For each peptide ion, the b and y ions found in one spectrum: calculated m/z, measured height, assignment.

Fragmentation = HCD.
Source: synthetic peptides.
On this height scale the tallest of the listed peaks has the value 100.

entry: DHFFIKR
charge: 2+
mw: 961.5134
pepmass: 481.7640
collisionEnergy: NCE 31
masses: [175.119, 253.093, 303.214, 355.721, 400.162, 416.298, 424.250, 547.230, 563.366, 660.314, 710.435]
heights: [23, 91, 5, 2, 23, 11, 38, 5, 55, 2, 100]
ion: ["y1", "b2", "y2", "y5^2", "b3", "y3", "y6^2", "b4", "y4", "b5", "y5"]

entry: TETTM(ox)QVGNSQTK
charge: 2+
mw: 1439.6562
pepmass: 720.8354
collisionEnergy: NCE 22
masses: [147.113, 231.098, 248.160, 332.145, 376.219, 433.193, 463.251, 504.743, 555.266, 577.294, 580.228, 605.790, 634.315, 670.312, 708.287, 733.384, 807.355, 861.442, 864.377, 978.420, 1008.478, 1065.452, 1109.526, 1193.510, 1210.573, 1294.558]
heights: [9, 21, 14, 9, 6, 4, 15, 6, 17, 10, 9, 100, 79, 4, 12, 24, 33, 24, 4, 6, 19, 4, 18, 6, 22, 5]
ion: ["y1", "b2", "y2", "b3", "y3", "b4", "y4", "y9^2", "y10^2", "y5", "b5", "y11^2", "y6", "y12^2", "b6", "y7", "b7", "y8", "b8", "b9", "y9", "b10", "y10", "b11", "y11", "b12"]

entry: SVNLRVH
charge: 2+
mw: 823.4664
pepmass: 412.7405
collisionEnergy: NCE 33
masses: [156.077, 187.108, 255.145, 301.151, 319.690, 369.224, 411.246, 524.330, 570.336, 638.373, 737.442]
heights: [20, 14, 8, 3, 9, 5, 9, 16, 12, 100, 3]
ion: ["y1", "b2", "y2", "b3", "y5^2", "y6^2", "y3", "y4", "b5", "y5", "y6"]

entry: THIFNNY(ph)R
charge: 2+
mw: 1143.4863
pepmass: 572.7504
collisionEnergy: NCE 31
masses: [175.119, 239.114, 352.198, 418.149, 499.266, 522.227, 532.192, 646.234, 793.303, 906.387]
heights: [5, 100, 34, 2, 2, 26, 6, 19, 96, 97]
ion: ["y1", "b2", "b3", "y2", "b4", "y7^2", "y3", "y4", "y5", "y6"]

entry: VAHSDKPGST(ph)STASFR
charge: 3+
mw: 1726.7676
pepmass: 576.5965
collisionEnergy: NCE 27
masses: [171.113, 175.119, 308.172, 395.204, 396.704, 440.220, 480.257, 545.732, 581.304, 609.779, 638.326, 667.293, 668.336, 710.809, 779.338, 814.857, 1090.456]
heights: [16, 6, 62, 6, 6, 12, 12, 28, 16, 9, 9, 16, 41, 100, 37, 9, 12]
ion: ["b2", "y1", "b3", "b4", "b8^2", "b9^2", "y4", "y10^2", "y5", "y11^2", "b6", "y12^2", "y6", "y13^2", "y14^2", "y15^2", "y10"]

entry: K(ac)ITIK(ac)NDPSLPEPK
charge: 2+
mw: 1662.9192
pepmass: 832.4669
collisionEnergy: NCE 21
masses: [244.166, 284.197, 373.208, 385.245, 470.261, 498.329, 583.345, 583.806, 668.434, 670.377, 690.872, 747.414, 767.430, 782.477, 882.457, 897.504, 996.500, 1081.589, 1166.605, 1194.673, 1279.689, 1380.737, 1420.768, 1493.821]
heights: [41, 67, 2, 39, 98, 22, 6, 8, 24, 3, 39, 4, 64, 11, 23, 39, 58, 4, 73, 44, 32, 100, 19, 1]
ion: ["y2", "b2", "y3", "b3", "y4", "b4", "y5", "y10^2", "b5", "y6", "y12^2", "y13^2", "y7", "b6", "y8", "b7", "y9", "b9", "y10", "b10", "y11", "y12", "b12", "y13"]